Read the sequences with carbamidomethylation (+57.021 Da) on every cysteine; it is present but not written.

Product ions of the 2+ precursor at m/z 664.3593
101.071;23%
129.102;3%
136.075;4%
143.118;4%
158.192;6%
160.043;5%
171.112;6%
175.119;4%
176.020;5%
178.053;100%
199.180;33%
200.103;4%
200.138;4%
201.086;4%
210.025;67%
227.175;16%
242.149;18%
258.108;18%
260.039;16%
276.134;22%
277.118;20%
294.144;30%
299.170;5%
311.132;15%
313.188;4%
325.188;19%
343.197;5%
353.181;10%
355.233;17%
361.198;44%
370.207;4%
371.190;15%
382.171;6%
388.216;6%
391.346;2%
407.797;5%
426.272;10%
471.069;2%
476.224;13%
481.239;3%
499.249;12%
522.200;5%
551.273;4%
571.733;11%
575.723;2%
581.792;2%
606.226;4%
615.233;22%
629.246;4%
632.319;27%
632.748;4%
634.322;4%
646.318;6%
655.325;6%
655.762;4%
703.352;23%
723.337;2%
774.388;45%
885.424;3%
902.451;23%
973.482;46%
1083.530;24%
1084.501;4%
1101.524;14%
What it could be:
  ILAGAQPIEEMR - 35%
Observed mass: 1326.704 Da
Interpreted peaks: 101.071 -> Q immonium, 175.119 -> y1, 199.180 -> a2, 200.103 -> internal-AGA, 227.175 -> b2, 242.149 -> internal-LAG, 313.188 -> internal-LAGA, 355.233 -> b4, 426.272 -> b5, 551.273 -> y10^2, 774.388 -> y6, 885.424 -> y7-NH3, 902.451 -> y7, 973.482 -> y8, 1083.530 -> y10-H2O, 1084.501 -> y10-NH3, 1101.524 -> y10

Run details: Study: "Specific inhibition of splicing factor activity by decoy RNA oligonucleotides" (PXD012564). The biological source of the sample is Homo sapiens. For digestion, trypsin was used. The mass spectrometer used for acquisition was Q Exactive. Charge deconvolution was applied to those fragments whose charge was readable.